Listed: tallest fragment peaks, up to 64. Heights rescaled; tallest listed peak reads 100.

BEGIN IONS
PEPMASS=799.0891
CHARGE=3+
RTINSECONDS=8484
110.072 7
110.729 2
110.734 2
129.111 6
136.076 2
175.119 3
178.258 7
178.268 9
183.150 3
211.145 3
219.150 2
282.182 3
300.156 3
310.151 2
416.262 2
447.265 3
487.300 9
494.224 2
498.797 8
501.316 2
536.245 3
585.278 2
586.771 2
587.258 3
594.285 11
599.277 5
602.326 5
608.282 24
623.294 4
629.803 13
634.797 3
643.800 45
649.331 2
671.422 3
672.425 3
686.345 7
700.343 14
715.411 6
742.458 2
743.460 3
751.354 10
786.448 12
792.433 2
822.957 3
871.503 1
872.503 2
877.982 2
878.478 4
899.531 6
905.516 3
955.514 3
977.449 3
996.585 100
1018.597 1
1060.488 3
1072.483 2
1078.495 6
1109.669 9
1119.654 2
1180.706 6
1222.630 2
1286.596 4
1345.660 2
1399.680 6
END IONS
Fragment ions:
- 175.119: y1
- 416.262: y4
- 487.300: y5
- 602.326: y6
- 715.411: y7
- 786.448: y8
- 899.531: y9
- 996.585: y10
- 498.797: y10²⁺
- 1109.669: y11
- 1180.706: y12
- 822.957: y16²⁺
- 955.514: y18²⁺
- 300.156: b3
- 623.294: b5
- 751.354: b6
- 977.449: b8
- 1078.495: b9
- 608.282: b10²⁺
- 1286.596: b11
- 643.800: b11²⁺
- 1399.680: b12
- 700.343: b12²⁺
- 877.982: y17-H2O²⁺
- 878.478: y17-NH3²⁺
- 1060.488: b9-H2O
- 599.277: b10-H2O²⁺
- 634.797: b11-H2O²⁺
- 183.150: internal IP-CO
- 211.145: internal IP
- 282.182: internal AIP
- 310.151: internal THA
- 536.245: internal PETHA
- 649.331: internal PETHAI
- 110.072: Imm-H
Proposed peptides:
* IGEWHQPETHAIPLAIDAALGR (confidence 0.99)
Modifications: none; Explained intensity: 76%; Bonds covered: 16 of 21; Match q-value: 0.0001; From protein: UDP-glucose 4-epimerase (galE3, Q2K357); Protein positions: 182-203; Taxon: Rhizobium etli; Observed mass: 2394.245 Da; Residues the ladder does not order: I1-E3, P7-E8, A19-G21

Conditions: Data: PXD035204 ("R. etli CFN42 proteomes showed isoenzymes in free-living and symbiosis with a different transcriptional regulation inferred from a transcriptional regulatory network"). The sample was sourced from Rhizobium etli CFN 42. Conditions of this sample: strain: CFN42; material: free-living cells; setting: free-living culture; time: 6 h growth; medium: minimal medium with ammonium chloride and succinate. Digested with trypsin. Fragmentation by HCD; spectra measured on LTQ.